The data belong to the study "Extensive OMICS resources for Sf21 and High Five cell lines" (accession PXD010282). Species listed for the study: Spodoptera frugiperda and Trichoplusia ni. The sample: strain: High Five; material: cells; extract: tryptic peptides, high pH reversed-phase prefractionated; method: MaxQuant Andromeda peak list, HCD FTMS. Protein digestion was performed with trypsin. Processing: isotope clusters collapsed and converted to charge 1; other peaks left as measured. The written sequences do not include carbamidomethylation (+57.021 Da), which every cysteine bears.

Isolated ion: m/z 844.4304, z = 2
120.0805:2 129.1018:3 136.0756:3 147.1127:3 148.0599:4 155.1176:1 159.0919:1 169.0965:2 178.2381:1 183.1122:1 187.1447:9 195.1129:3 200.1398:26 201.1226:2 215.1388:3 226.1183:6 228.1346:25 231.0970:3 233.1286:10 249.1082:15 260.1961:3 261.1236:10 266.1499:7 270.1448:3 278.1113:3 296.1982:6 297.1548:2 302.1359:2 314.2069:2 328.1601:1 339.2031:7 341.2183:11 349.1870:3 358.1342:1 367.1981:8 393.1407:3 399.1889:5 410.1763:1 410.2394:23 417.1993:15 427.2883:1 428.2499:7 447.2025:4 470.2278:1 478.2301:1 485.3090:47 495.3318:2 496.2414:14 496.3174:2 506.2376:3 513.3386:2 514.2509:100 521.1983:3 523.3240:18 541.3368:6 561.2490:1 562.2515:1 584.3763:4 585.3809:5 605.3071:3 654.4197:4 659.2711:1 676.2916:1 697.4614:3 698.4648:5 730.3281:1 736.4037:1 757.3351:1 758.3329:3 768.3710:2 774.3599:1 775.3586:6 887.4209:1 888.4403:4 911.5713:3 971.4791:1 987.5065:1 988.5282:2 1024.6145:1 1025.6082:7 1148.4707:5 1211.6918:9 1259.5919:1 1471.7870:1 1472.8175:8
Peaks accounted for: y1 +E (148.06), y2 +T (249.11), y4 +PA (417.20), y5 +P (514.25), y7 +DQ (757.34), b2 +NI (228.13), b3 +I (341.22), b4 +S (428.25), b5 +L (541.34), b6 +I (654.42), y2-H2O (231.10), y3-H2O (302.14), y4-H2O (399.19), y5-H2O (496.24), b4-H2O (410.24), b5-H2O (523.32), a2 (200.14), a5 (513.34), internal-PA (169.10), internal-IS-H2O (183.11), internal-PP (195.11), internal-IS (201.12), internal-QP (226.12), internal-PPA (266.15), internal-PAT (270.14), internal-YN (278.11), internal-IIS-H2O (296.20), internal-IIS (314.21), internal-NDQ (358.13), internal-PPAT (367.20), internal-YND (393.14), internal-IISL (427.29), internal-YNDQ (521.20), Imm-Y (136.08)
Assignment: NIISLIYNDQPPATE
How sure: very strong, 99%
Elemental formula: C75H118N18O26; Monoisotopic mass: 1686.8465 Da; Share of listed intensity explained: 62%; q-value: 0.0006; Peptide ends: one end was not made by the enzyme; Residues whose order the peaks leave open: N1-I2, Y7-N8, D9-Q10, P12-A13